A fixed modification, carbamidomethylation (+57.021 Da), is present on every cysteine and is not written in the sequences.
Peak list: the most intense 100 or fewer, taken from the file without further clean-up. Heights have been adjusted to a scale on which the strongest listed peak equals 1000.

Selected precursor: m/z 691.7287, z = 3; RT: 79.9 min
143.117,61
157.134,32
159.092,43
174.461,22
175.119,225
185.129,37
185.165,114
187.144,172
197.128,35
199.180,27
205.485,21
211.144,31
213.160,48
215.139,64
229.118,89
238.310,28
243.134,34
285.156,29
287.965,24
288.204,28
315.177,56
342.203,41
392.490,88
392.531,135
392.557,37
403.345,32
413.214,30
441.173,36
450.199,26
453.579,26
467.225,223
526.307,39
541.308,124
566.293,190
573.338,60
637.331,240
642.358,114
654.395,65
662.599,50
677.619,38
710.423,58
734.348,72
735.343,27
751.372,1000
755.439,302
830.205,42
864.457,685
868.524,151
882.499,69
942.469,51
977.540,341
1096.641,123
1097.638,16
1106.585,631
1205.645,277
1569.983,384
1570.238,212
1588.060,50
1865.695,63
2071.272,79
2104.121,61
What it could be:
#1 TLKNGQILVELINAVYER - very high
PTMs: none; Chemical formula: C93H157N25O28; Explained intensity: 70%; Cleavages seen: 12 of 17; Protein match: Calponin (A0A3Q0KL35); Protein positions: 52-69; Species: Schistosoma mansoni; Observed mass: 2072.164 Da; Order not shown by the fragments: T1-L2, K3-Q6, Y16-E17
Peak annotations: 175.119 [y1], 467.225 [y3], 566.293 [y4], 637.331 [y5], 751.372 [y6], 864.457 [y7], 977.540 [y8], 1106.585 [y9], 1205.645 [y10], 215.139 [b2], 642.358 [b6], 755.439 [b7], 868.524 [b8], 1096.641 [b10], 450.199 [y3-17], 734.348 [y6-17], 197.128 [b2-18], 187.144 [a2], 185.165 [int(LV-28)], 213.160 [int(LV)], 229.118 [int(VE)], 243.134 [int(EL)], 285.156 [int(NAV)], 342.203 [int(LVE)], 413.214 [int(NGQI)], 1097.638 [b10 13C]

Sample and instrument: Derived from Schistosoma mansoni. Recorded for this sample: material: esophageal fragment; time: adult, 45 days after mouse infection. Proteolysis: trypsin.